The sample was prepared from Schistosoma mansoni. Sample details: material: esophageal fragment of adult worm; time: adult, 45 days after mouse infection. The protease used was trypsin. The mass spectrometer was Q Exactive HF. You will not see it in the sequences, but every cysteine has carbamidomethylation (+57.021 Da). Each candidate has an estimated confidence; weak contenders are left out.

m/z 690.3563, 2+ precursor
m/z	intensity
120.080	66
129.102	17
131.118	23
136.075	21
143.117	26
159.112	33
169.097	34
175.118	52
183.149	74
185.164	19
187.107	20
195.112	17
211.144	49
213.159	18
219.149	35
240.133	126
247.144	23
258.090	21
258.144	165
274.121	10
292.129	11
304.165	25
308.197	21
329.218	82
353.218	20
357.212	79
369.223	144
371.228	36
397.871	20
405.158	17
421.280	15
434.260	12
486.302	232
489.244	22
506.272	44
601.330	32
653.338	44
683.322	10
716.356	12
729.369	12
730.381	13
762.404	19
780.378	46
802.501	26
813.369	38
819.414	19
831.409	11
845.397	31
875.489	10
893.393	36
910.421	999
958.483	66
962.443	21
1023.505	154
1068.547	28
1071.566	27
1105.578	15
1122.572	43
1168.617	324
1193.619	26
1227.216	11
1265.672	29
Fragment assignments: y1 = 175.118, y4 = 506.272, y5 = 653.338, y6 = 813.369, y7 = 910.421, y8 = 1023.505, y9 = 1122.572, y10 = 1193.619, b2 = 187.107, b3 = 258.144, b4 = 357.212, y4-NH3 = 489.244, y7-NH3 = 893.393, b2-H2O = 169.097, b3-H2O = 240.133, a2 = 159.112, a4 = 329.218, int IP-CO = 183.149, int VI-CO = 185.164, int IP = 211.144, int VI = 213.159, int PC = 258.090, int SAVI = 371.228, int PCF = 405.158, Imm-F = 120.080, Imm-Y = 136.075
Suggested sequence: VSAVIPCFPYAR - secure
Modified residues: only the fixed ones
Chemical formula: C64H98N16O16S
Calculated monoisotopic mass: 1378.7067 Da
Mass error: -6.3 ppm
Share of listed intensity explained: 62%
Cleavages seen: 8 of 11
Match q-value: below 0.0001
From protein: ribose-phosphate diphosphokinase (G4VE33)
Neutral mass: 1378.698 Da
Order not fixed by the main ion series: V1-S2, P9-A11